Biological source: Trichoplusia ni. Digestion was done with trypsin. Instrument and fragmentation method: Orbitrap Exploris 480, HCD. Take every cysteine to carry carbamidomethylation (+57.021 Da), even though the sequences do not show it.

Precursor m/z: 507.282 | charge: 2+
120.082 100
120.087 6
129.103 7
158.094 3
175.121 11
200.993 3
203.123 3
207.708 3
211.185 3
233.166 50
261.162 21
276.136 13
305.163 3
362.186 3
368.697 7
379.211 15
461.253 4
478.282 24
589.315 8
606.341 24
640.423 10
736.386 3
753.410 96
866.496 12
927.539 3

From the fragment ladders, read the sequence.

The 2+ precursor ion, m/z 507.282, has neutral mass 1012.549 Da.

y series, C-terminal residue first, counted from water plus a proton (19.018):
y1 175.121: +156.103 = R
y3 379.211: +204.090 = a gap consistent with F + G
y4 478.282: +99.071 = V
y5 606.341: +128.059 = Q
y6 753.410: +147.069 = F
y7 866.496: +113.086 = L/I
Remainder from the last y ion to MH+: 147.06 = F

From these steps alone: FLFQV{204.090}R. I and L are not distinguished.

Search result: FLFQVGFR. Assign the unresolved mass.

GF weighs 204.090, for the gap of 204.090.
Whole peptide: calculated 1012.549 Da, measured 1012.549.

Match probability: 0.99
Peak annotations: y(1) (175.121), y(3) (379.211), y(4) (478.282), y(5) (606.341), y(6) (753.410), y(7) (866.496), b(2) (261.162), y(1)-NH3 (158.094), y(2)-NH3 (305.163), y(3)-NH3 (362.186), y(4)-NH3 (461.253), y(5)-NH3 (589.315), y(6)-NH3 (736.386), y(6)-NH3²⁺ (368.697), a(2) (233.166), int. FQ (276.136), imm(F) (120.082)